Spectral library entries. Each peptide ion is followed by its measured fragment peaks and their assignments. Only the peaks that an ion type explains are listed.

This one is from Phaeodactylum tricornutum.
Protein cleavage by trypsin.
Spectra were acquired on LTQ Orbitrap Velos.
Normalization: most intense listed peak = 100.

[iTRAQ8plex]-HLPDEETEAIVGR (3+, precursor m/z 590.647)
102.0550 ... 4 = Imm-E
110.0720 ... 13 = Imm-H
157.0970 ... 5 = internal-VG
175.1190 ... 10 = y1
185.0920 ... 10 = internal-PD-CO
213.0870 ... 19 = internal-PD
215.1150 ... 2 = y2-NH3
221.6380 ... 39 = b1^2+
231.0970 ... 2 = internal-ET
232.1400 ... 9 = y2
245.0770 ... 2 = internal-DE
278.1800 ... 11 = b2^2+
302.1350 ... 2 = internal-TEA
305.2100 ... 15 = tag ion
314.1800 ... 3 = y3-NH3
326.7070 ... 3 = b3^2+
331.2090 ... 15 = y3
342.1300 ... 18 = internal-PDE
374.1180 ... 3 = internal-DEE
384.2200 ... 12 = b4^2+
414.2740 ... 18 = a1
442.2690 ... 100 = b1
444.2930 ... 15 = y4
448.7420 ... 14 = b5^2+
471.1720 ... 12 = internal-PDEE
513.2620 ... 10 = b6^2+
515.3300 ... 32 = y5
527.3580 ... 16 = a2
554.7810 ... 8 = b7-H2O^2+
555.3520 ... 47 = b2
563.7810 ... 3 = b7^2+
572.2230 ... 2 = internal-PDEET
584.6430 ... 2 = prec-H2O^3+
599.2910 ... 5 = y11-H2O^2+
608.2950 ... 20 = y11^2+
619.3020 ... 2 = b8-H2O^2+
628.3070 ... 5 = b8^2+
644.3720 ... 24 = y6
663.8290 ... 2 = b9^2+
664.8420 ... 3 = y12^2+
745.4190 ... 37 = y7
767.4310 ... 3 = b4
856.4510 ... 5 = y8-H2O
874.4630 ... 19 = y8
896.4830 ... 3 = b5
985.5000 ... 6 = y9-H2O
1003.5050 ... 22 = y9
1025.5260 ... 2 = b6
1100.5280 ... 4 = y10-H2O
1118.5300 ... 26 = y10
1197.5750 ... 3 = y11-H2O
1215.5850 ... 39 = y11
Est. probability: 0.99

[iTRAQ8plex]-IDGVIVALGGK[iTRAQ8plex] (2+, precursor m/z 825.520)
418.2910 ... 40 = b1
451.3210 ... 69 = y1
508.3340 ... 45 = y2
533.3200 ... 97 = b2
565.3540 ... 37 = y3
689.4040 ... 37 = b4
802.4990 ... 38 = b5
848.5550 ... 38 = y6
901.5710 ... 47 = b6
1117.7250 ... 100 = y9
1232.7550 ... 61 = y10
Est. probability: 0.99

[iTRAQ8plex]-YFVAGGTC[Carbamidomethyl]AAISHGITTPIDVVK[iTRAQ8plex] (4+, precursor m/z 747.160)
133.0440 ... 2 = Imm-C(cam)
171.1490 ... 4 = internal-VV-CO
183.1490 ... 10 = internal-PI-CO
187.1080 ... 7 = internal-DV-CO
199.1440 ... 2 = internal-VV
211.1430 ... 3 = internal-PI
215.1030 ... 4 = internal-DV
275.6950 ... 10 = y2^2+
305.2120 ... 6 = tag ion
325.2290 ... 2 = y3^2+
326.1710 ... 39 = internal-PID
425.2380 ... 4 = internal-PIDV
427.2210 ... 5 = internal-TPID
451.3160 ... 100 = y1
468.2740 ... 8 = b1
487.8130 ... 24 = y6^2+
550.3840 ... 79 = y2
615.3420 ... 8 = b2
649.4510 ... 16 = y3
714.4110 ... 12 = b3
764.4790 ... 41 = y4
785.4480 ... 9 = b4
820.4180 ... 3 = b13^2+
839.9070 ... 2 = b14-H2O^2+
842.4620 ... 5 = b5
848.9230 ... 12 = b14^2+
877.5710 ... 4 = y5
899.4790 ... 5 = b6
905.4670 ... 29 = b15^2+
946.9850 ... 13 = b16-H2O^2+
955.9880 ... 16 = b16^2+
974.6160 ... 7 = y6
993.5400 ... 3 = y16^2+
997.5080 ... 48 = b17-H2O^2+
1000.5370 ... 3 = b7
1006.5150 ... 33 = b17^2+
1035.5680 ... 2 = y17-NH3^2+
1111.5820 ... 8 = b19^2+
1160.5861 ... 3 = b8
1169.0950 ... 55 = b20^2+
1218.6300 ... 8 = b21^2+
1302.6379 ... 4 = b10
1502.7770 ... 2 = b12
Est. probability: 0.99